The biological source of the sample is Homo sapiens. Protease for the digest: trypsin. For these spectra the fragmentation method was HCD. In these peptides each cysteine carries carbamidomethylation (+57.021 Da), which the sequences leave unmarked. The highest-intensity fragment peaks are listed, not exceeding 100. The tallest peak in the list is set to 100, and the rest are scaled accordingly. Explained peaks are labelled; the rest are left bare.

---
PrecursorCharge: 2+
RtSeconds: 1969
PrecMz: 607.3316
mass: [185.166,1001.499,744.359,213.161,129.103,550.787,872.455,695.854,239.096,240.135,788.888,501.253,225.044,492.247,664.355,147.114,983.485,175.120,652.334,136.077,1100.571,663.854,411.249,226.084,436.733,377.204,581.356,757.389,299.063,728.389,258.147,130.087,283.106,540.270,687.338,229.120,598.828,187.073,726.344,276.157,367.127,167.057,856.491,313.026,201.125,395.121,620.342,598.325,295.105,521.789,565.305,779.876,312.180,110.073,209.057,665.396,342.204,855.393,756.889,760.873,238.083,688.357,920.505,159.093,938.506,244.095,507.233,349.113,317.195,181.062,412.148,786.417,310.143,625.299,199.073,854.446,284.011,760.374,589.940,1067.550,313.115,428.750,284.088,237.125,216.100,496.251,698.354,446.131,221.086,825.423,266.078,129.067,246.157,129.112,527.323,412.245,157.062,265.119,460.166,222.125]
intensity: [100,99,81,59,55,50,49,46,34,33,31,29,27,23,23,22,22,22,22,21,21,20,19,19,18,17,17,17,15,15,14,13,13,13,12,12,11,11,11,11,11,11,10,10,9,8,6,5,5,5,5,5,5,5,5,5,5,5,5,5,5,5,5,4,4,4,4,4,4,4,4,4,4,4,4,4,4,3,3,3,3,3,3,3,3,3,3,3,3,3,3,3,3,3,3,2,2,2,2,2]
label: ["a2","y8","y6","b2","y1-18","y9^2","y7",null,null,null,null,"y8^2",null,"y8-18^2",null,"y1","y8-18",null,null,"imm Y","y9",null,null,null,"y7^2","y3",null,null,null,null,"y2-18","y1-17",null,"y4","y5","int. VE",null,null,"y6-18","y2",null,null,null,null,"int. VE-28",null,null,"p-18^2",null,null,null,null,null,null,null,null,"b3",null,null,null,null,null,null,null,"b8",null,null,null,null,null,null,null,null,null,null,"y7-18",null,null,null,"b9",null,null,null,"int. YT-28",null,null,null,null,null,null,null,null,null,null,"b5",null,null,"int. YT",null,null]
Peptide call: IVEKGFYTEK (0.99)
Chemical formula: C57H88N12O17
Calculated mass: 1212.6390 Da
Intensity explained: 56%
Backbone bonds with an ion: 9 of 9
Source protein: Calcium/calmodulin-dependent protein kinase type 1D (CAMK1D, Q8IU85)
Residues: 110-119
Protein's organism: Homo sapiens
Observed mass: 1212.649 Da